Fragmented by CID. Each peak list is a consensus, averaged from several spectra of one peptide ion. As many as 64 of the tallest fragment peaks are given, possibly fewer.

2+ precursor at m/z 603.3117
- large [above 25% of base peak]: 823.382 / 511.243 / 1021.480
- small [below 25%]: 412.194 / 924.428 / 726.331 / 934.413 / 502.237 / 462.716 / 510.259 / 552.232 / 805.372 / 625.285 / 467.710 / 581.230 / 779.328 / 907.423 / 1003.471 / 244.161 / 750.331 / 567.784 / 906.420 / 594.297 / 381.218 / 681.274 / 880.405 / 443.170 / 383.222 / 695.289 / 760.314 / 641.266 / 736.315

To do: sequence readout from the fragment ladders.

The precursor at m/z 603.3117 with charge 2+ has a neutral mass of 1204.609 Da.

y series, reading in from the C-terminus, initial value water plus a proton (19.018):
y2 244.161: +225.143 = a gap that may be K + P (this step gives no order)
y3 381.218: +137.057 = H
y4 510.259: +129.041 = E
y5 625.285: +115.026 = D
y6 726.331: +101.046 = T
y7 823.382: +97.051 = P
y8 924.428: +101.046 = T
y9 1021.480: +97.052 = P
From the final y ion to the whole peptide (MH+): 184.14 = a gap that may be A + L/I (this step gives no order)

So far the sequence reads [gap 184.14]PTPTDEH[gap 225.143], with masses in place of the unread parts.

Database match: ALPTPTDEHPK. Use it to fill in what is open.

The gap of 184.14 is AL, calculated 184.121.
The gap of 225.143 is PK, calculated 225.148.
Its calculated mass is 1204.609 Da, and the precursor gives 1204.609.

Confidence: almost certain, 99%
Ions assigned:
ion	m/z
y(7)	823.382
y(9) 2+	511.243
y(9)	1021.480
y(7) 2+	412.194
y(8)	924.428
y(6)	726.331
y(9)-H2O 2+	502.237
y(8) 2+	462.716
y(4)	510.259
y(7)-H2O	805.372
y(5)	625.285
y(9)-H2O	1003.471
y(2)	244.161
y(10) 2+	567.784
y(8)-H2O	906.420
precursor-H2O 2+	594.297
y(3)	381.218
int PTDE	443.170
b(4)	383.222
int PTPTDE	641.266